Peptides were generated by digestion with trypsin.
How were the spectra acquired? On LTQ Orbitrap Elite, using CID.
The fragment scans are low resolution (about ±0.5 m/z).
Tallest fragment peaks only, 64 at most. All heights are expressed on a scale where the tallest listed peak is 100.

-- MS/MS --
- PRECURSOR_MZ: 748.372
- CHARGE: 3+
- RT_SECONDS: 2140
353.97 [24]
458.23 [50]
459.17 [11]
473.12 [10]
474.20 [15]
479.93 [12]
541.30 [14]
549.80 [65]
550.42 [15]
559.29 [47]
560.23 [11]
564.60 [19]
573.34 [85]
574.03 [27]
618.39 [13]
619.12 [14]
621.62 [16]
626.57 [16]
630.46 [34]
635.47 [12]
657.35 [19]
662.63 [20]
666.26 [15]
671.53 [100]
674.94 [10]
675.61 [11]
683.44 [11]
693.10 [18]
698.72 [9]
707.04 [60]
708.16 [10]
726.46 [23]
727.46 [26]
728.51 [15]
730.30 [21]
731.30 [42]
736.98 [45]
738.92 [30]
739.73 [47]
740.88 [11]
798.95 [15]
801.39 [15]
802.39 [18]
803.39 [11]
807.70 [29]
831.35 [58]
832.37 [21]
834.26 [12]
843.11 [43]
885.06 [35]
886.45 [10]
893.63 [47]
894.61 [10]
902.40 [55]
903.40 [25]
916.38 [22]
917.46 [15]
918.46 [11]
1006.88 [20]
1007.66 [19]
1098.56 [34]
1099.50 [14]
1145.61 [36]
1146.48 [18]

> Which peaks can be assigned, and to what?
y4 = 458.23, y5 = 559.29, y6 = 630.46, y8 = 831.35, y9 = 902.40, y11 = 1098.56, y11^2 = 549.80, y17^2 = 886.45, b8 = 916.38, b10 = 1145.61, b10^2 = 573.34, b13^2 = 707.04, b15^2 = 807.70, b16^2 = 843.11, b17^2 = 893.63, b12^2 or b19^3 = 671.53, y19^2 or b19^2 = 1006.88, y4 iso1 = 459.17, y5 iso1 = 560.23, y8 iso1 = 832.37, y9 iso1 = 903.40, b8 iso1 = 917.46, y11 iso1 = 1099.50, b10 iso1 = 1146.48

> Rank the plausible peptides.
MVLKGHSYNDPVASNATPEGR (99%)

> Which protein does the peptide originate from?
OmpA-like domain-containing protein (BAE27_10075, A0A1E7YLP5), residues 180 to 200; it is shared, with other genes numbering 1.

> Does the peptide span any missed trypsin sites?
Yes; the enzyme missed 1, after K4.

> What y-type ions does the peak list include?
y4, y5, y6, y8, y9, y11 and y17.

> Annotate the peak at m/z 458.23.
m/z 458.23 represents y4, namely the last 4 residues (PEGR), charge 1+.